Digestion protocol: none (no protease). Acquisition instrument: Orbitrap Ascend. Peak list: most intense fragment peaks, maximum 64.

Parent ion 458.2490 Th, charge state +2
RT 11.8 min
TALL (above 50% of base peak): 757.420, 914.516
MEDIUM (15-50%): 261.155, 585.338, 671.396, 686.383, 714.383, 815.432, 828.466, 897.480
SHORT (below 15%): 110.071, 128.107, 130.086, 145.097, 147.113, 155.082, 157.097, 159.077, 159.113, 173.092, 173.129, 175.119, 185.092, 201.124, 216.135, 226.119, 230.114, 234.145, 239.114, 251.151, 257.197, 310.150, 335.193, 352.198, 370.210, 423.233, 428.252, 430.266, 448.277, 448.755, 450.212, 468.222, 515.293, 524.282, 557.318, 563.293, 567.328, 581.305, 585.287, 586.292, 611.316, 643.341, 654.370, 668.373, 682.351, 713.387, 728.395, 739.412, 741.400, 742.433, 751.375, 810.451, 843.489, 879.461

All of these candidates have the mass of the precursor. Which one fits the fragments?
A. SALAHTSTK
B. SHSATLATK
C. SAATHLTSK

Pick C, SAATHLTSK. Matched fragment ions of the b and y series: 6 for A, 2 for B and 13 for C.

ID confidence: secure, 99%
What each peak is: 757.420 = y7, 686.383 = y6, 585.338 = y5, 828.466 = y8, 810.451 = y8-H2O, 159.077 = b2, 448.277 = y4, 234.145 = y2, 335.193 = y3, 739.412 = y7-H2O, 581.305 = b6, 147.113 = y1, 130.086 = y1-NH3, 310.150 = ATH internal, 423.233 = ATHL internal, 230.114 = b3, 370.210 = y7-H2O(2+), 682.351 = b7, 352.198 = THL internal, 567.328 = y5-H2O, 468.222 = b5, 110.071 = imm(H), 751.375 = b8-H2O, 668.373 = y6-H2O, 450.212 = b5-H2O, 216.135 = y2-H2O, 563.293 = b6-H2O, 430.266 = y4-H2O